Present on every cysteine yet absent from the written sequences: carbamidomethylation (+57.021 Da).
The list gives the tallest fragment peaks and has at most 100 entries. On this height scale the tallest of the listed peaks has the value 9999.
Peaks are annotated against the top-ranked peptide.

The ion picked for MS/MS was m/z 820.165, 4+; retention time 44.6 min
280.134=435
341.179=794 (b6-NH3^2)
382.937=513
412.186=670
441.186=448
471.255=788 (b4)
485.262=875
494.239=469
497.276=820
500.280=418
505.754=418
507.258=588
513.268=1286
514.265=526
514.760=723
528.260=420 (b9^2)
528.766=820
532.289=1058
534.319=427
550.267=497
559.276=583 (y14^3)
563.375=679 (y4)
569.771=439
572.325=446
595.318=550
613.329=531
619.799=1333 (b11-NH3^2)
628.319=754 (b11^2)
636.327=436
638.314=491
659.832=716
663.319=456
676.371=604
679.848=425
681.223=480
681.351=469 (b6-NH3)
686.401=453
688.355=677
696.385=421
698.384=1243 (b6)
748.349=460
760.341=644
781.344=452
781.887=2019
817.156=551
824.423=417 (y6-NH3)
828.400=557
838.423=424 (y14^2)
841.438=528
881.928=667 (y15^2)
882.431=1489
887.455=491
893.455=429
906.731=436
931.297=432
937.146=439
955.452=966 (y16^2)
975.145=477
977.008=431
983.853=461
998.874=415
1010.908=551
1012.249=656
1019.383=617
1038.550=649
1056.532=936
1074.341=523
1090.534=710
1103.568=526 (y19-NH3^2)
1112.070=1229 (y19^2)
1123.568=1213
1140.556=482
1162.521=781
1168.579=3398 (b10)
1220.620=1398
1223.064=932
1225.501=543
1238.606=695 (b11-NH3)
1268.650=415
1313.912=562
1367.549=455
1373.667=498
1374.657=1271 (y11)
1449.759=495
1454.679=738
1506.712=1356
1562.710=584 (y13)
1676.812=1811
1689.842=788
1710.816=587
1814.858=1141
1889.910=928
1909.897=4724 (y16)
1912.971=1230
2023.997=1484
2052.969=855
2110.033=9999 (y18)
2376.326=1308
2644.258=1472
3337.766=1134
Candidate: NVKENIQDNISLFSLGMGFDVDYDFLKR [very likely]
Chemical formula: C147H225N37O46S
Bonds covered: 11 of 27
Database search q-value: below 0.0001
Precursor neutral mass: 3276.631 Da
Order taken from the database: N1-E4, N5-I6, Q7-N9, G16-M17, G18-D24, F25-R28

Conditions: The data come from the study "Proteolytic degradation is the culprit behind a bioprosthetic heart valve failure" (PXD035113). The sample originates from Homo sapiens. The proteins had been digested by trypsin. The instrument in this experiment was maXis.